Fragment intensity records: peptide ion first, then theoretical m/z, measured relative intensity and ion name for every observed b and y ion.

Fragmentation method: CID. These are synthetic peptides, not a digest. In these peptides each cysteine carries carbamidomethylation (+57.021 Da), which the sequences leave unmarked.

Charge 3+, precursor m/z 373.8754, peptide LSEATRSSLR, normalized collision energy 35
175.1190,1 = y1
188.1212,1 = y3++
201.1234,11 = b2
231.6372,1 = y4++
288.2030,1 = y2
309.6877,2 = y5++
330.1660,3 = b3
360.2116,5 = y6++
395.7301,17 = y7++
401.2031,1 = b4
460.2514,74 = y8++
462.2671,2 = y4
502.2508,1 = b5
503.7674,100 = y9++
618.3682,1 = y5
658.3519,1 = b6
719.4158,1 = y6
745.3839,1 = b7
832.4159,1 = b8

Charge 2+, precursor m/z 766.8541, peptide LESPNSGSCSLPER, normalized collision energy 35
243.1339,2 = b2
304.1616,1 = y2
330.1660,2 = b3
401.2143,45 = y3
427.2187,1 = b4
453.2109,1 = y8++
496.7269,1 = y9++
514.2984,5 = y4
541.2617,1 = b5
553.7484,2 = y10++
601.3304,5 = y5
602.2748,67 = y11++
628.2937,3 = b6
645.7908,100 = y12++
685.3151,1 = b7
710.3121,1 = y13++
761.3610,3 = y6
772.3472,1 = b8
848.3931,5 = y7
905.4146,10 = y8
932.3778,2 = b9
992.4466,9 = y9
1019.4099,2 = b10
1106.4895,3 = y10
1132.4939,25 = b11
1203.5422,11 = y11
1229.5466,1 = b12
1290.5743,9 = y12
1358.5892,2 = b13
1419.6169,1 = y13

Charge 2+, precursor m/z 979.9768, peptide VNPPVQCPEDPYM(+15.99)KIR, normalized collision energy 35
288.2030,1 = y2
311.1714,1 = b3
408.2242,1 = b4
416.2980,1 = y3
507.2926,1 = b5
534.2631,1 = y8++
563.3334,1 = y4
635.3511,1 = b6
726.3967,1 = y5
776.3683,1 = y12++
795.3818,2 = b7
823.4495,22 = y6
836.3789,1 = b14++
873.4211,100 = y14++
892.9210,1 = b15++
938.4764,3 = y7
1021.4772,1 = b9
1067.5190,1 = y8
1136.5040,7 = b10
1164.5718,3 = y9
1324.6024,2 = y10
1396.6201,1 = b12
1452.6610,1 = y11
1551.7294,1 = y12
1648.7822,1 = y13
1671.7505,1 = b14
1745.8350,1 = y14
1784.8346,1 = b15

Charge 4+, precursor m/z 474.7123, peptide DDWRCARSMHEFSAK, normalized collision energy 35
147.1128,12 = y1
153.0946,1 = y3++
218.1499,10 = y2
231.0612,11 = b2
240.1221,4 = y6+++
287.1244,2 = b4++
291.1501,2 = y5++
305.1819,16 = y3
367.1398,13 = b5++
388.5257,11 = y10+++
393.4992,11 = b9+++
439.1855,66 = b10+++
441.8693,13 = y11+++
452.2504,52 = y4
480.7089,4 = b7++
482.1997,13 = b11+++
493.9030,4 = y12+++
524.2249,11 = b8++
531.2225,35 = b12+++
555.9294,40 = y13+++
560.2332,41 = b13+++
573.2416,13 = b4
581.2930,59 = y5
582.2849,19 = y10++
583.9122,21 = b14+++
589.7451,70 = b9++
594.2717,9 = y14+++
658.2746,100 = b10++
662.3003,4 = y11++
718.3519,5 = y6
722.7959,15 = b11++
733.2722,7 = b5
740.3508,1 = y12++
796.3301,7 = b12++
804.3093,1 = b6
833.3905,1 = y13++
839.8461,4 = b13++
849.3923,1 = y7
875.3647,1 = b14++
936.4244,1 = y8
960.4105,1 = b7
1047.4425,1 = b8
1163.5626,1 = y10

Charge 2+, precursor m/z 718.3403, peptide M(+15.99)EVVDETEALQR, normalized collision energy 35
277.0853,22 = b2
303.1775,13 = y2
359.1981,1 = y6++
376.1537,74 = b3
416.2616,17 = y3
475.2221,23 = b4
481.2329,1 = y8++
487.2987,35 = y4
530.7671,1 = y9++
580.3013,1 = y10++
590.2490,12 = b5
616.3413,20 = y5
644.8226,1 = y11++
717.3890,1 = y6
719.2916,1 = b6
820.3393,6 = b7
846.4316,28 = y7
949.3819,8 = b8
961.4585,100 = y8
1020.4190,8 = b9
1060.5270,100 = y9
1133.5031,10 = b10
1159.5953,29 = y10
1261.5616,5 = b11
1288.6379,1 = y11

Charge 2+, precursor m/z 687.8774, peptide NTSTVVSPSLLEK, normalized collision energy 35
216.0979,5 = b2
276.1554,2 = y2
303.1299,1 = b3
387.2238,2 = y7++
389.2395,4 = y3
404.1776,2 = b4
436.7580,1 = y8++
486.2922,7 = y9++
502.3235,2 = y4
503.2460,13 = b5
536.8160,1 = y10++
589.3555,1 = y5
602.3144,16 = b6
686.4083,1 = y6
689.3464,1 = b7
773.4404,68 = y7
786.3992,1 = b8
872.5088,100 = y8
873.4312,27 = b9
971.5771,22 = y9
986.5153,2 = b10
1072.6249,16 = y10
1099.5994,3 = b11
1159.6569,18 = y11
1228.6420,4 = b12
1260.7046,1 = y12

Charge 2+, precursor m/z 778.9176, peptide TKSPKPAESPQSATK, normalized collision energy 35
230.1499,1 = b2
248.1605,1 = y2
317.1819,5 = b3
319.1976,2 = y3
406.2296,6 = y4
542.3297,6 = b5
572.3038,6 = y11++
576.3064,6 = b11++
631.3409,15 = y6
664.3463,76 = y13++
705.8648,11 = b14++
718.3730,15 = y7
839.4622,8 = b8
847.4156,8 = y8
926.4942,7 = b9
1015.5055,100 = y10
1151.6055,2 = b11
1238.6376,5 = b12
1240.6532,36 = y12
1309.6747,11 = b13
1327.6852,9 = y13

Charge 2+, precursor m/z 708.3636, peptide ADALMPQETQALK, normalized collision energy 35
258.1085,3 = b3
260.1969,1 = y2
331.2340,1 = y3
345.1951,1 = y6++
371.1925,8 = b4
409.2243,3 = y7++
457.7507,4 = y8++
459.2926,1 = y4
502.2330,34 = b5
523.2710,4 = y9++
560.3402,2 = y5
579.8130,2 = y10++
599.2858,1 = b6
615.3315,3 = y11++
672.8450,1 = y12++
689.3828,2 = y6
727.3444,1 = b7
817.4414,1 = y7
856.3869,1 = b8
914.4942,100 = y8
957.4346,1 = b9
1045.5347,21 = y9
1085.4932,1 = b10
1156.5303,1 = b11
1158.6188,1 = y10
1229.6559,1 = y11
1269.6144,6 = b12

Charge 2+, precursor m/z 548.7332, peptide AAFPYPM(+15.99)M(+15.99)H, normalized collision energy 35
156.0768,4 = y1
274.1038,1 = y4++
290.1499,13 = b3
303.1122,1 = y2
355.6355,1 = y5++
387.2027,1 = b4
404.1618,100 = y6++
450.1476,1 = y3
477.6960,76 = y7++
513.2146,1 = y8++
647.3188,1 = b6
710.2637,3 = y5
794.3542,1 = b7
807.3164,54 = y6
941.3896,36 = b8
954.3848,1 = y7
1025.4220,1 = y8